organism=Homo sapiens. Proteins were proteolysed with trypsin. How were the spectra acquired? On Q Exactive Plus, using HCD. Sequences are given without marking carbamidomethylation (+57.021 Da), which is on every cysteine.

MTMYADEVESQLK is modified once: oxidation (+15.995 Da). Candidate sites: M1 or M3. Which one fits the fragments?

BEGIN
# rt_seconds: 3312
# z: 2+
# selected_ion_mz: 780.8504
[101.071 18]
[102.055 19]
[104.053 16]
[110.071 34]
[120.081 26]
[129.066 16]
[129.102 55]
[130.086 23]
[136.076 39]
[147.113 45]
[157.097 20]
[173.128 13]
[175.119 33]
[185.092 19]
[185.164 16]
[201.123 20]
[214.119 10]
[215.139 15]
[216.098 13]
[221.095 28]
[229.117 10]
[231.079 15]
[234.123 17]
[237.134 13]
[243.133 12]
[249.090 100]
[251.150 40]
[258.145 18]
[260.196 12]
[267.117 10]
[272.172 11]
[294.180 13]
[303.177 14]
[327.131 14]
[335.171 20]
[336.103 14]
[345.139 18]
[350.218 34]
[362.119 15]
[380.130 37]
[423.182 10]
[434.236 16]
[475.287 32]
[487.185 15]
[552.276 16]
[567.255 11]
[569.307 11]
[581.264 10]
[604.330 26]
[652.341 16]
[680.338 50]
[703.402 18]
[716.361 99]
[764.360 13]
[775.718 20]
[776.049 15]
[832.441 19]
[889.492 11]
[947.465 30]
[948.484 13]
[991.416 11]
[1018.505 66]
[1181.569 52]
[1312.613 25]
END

The modification is on M1: M[Oxidation]TMYADEVESQLK. M1 accounts for b2 at 249.090 and y11 at 1312.613, which M3 cannot do.

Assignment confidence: 0.99
Peak assignments:
101.071 → immonium Q
102.055 → immonium E
104.053 → immonium M
129.102 → y1-H2O
130.086 → y1-NH3
136.076 → immonium Y
147.113 → y1
185.092 → b2-CH4SO
221.095 → a2
231.079 → b2-H2O
249.090 → b2
260.196 → y2
327.131 → ESQ-H2O internal
345.139 → ESQ internal
362.119 → b3-H2O
380.130 → b3
475.287 → y4
604.330 → y5
703.402 → y6
832.441 → y7
947.465 → y8
1018.505 → y9
1181.569 → y10
1312.613 → y11